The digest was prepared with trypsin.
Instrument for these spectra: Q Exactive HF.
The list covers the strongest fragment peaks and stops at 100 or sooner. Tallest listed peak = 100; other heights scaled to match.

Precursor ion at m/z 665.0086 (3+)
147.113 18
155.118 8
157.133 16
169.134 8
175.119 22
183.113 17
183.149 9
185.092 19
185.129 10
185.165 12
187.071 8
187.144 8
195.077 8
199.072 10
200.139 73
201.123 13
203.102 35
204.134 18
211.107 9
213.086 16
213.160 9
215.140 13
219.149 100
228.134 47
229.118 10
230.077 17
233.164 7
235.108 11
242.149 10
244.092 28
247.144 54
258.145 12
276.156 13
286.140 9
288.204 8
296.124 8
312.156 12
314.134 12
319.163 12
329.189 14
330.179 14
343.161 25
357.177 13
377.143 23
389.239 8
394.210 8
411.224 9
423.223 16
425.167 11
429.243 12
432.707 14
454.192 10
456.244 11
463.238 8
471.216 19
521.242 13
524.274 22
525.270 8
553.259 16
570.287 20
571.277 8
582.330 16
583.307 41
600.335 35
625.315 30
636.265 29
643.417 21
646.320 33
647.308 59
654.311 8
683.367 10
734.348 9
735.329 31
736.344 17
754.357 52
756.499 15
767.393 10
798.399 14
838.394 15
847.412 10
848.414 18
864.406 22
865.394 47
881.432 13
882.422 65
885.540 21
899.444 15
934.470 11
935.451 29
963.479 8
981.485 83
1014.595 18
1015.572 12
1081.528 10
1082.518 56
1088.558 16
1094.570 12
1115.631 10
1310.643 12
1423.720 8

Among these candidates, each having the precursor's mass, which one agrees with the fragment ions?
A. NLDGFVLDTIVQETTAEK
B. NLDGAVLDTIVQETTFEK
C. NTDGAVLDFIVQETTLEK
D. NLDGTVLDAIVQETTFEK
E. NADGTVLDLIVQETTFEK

NLDGAVLDTIVQETTFEK, listed as B.

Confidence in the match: near certain, 99%
Fragment assignments:
* 147.11 = y1+
* 276.16 = y2+
* 423.22 = y3+
* 524.27 = y4+
* 625.32 = y5+
* 754.36 = y6+
* 882.42 = y7+
* 981.49 = y8+
* 1094.57 = y9+
* 1310.64 = y11+
* 1423.72 = y12+
* 228.13 = b2+
* 343.16 = b3+
* 471.22 = b5+
* 570.29 = b6+
* 683.37 = b7+
* 798.40 = b8+
* 899.44 = b9+
* 258.15 = y2-H2O+
* 736.34 = y6-H2O+
* 864.41 = y7-H2O+
* 865.39 = y7-NH3+
* 432.71 = y7-H2O++
* 963.48 = y8-H2O+
* 647.31 = y11-NH3++
* 211.11 = b2-NH3+
* 454.19 = b5-NH3+
* 553.26 = b6-NH3+
* 881.43 = b9-H2O+
* 200.14 = a2+
* 244.09 = int. DGA
* 286.14 = int. LDG
* 357.18 = int. VQE
Probable second peptide in the scan: DPTEEIEILLR, 2+, precursor 664.36. Ions: y1+ 175.12, b2+ 213.09, y2+ 288.20, b3+ 314.13, y6+ 756.50, y7+ 885.54, y9+ 1115.63